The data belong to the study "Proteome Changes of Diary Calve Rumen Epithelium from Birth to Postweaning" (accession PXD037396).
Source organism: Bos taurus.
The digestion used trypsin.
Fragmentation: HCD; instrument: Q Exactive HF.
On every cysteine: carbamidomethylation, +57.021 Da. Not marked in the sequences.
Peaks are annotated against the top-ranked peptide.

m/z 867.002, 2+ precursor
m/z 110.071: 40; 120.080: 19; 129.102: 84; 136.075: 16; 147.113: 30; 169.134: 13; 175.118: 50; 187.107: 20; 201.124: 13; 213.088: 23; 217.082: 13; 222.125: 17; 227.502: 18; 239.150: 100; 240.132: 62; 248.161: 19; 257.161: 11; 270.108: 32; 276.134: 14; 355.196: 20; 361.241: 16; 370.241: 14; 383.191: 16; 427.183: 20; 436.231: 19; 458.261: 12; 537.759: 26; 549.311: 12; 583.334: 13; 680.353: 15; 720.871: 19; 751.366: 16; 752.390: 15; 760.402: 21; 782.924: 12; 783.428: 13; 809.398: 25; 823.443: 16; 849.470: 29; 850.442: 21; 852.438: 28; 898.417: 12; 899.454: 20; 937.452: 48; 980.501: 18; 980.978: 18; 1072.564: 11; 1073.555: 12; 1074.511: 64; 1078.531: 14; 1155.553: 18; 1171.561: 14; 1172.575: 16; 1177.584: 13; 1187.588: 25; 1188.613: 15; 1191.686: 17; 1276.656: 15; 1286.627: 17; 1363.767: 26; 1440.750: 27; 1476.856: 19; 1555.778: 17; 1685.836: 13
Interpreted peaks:
147.11 → y1 +K
248.16 → y2 +T
361.24 → y3 +I
1191.69 → y11
1363.77 → y13 +TA
1476.86 → y14 +I
257.16 → b2 +KQ
370.24 → b3 +I
129.10 → y1-H2O
239.15 → b2-H2O
240.13 → b2-NH3
Proposed peptides:
1) KQITASELLTSSIITK | 90%
Elemental formula: C76H137N19O26
Monoisotopic mass: 1731.9982 Da
Matched intensity: 27%
Backbone bonds with an ion: 6 of 15
Measured neutral mass: 1731.989 Da